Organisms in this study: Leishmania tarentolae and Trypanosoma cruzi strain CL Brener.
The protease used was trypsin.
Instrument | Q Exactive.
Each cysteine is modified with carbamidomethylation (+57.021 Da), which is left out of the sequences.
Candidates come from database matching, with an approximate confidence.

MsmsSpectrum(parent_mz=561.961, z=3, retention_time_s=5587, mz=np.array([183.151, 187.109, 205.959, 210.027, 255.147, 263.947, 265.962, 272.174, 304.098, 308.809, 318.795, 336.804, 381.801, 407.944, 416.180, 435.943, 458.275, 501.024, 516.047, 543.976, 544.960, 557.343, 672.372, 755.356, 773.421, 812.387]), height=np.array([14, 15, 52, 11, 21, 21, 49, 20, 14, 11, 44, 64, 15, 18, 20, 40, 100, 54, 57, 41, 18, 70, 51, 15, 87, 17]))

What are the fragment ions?
187.11 is int VS | 255.15 is y2-NH3 | 272.17 is y2 | 416.18 is b4 | 458.28 is y4 | 557.34 is y5 | 672.37 is y6 | 755.36 is b7 | 773.42 is y7 | 812.39 is b8

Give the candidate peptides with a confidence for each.
TGEQPIEGVTDVSVPR
Probability correct: 0.90

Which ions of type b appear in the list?
b4, b7 and b8.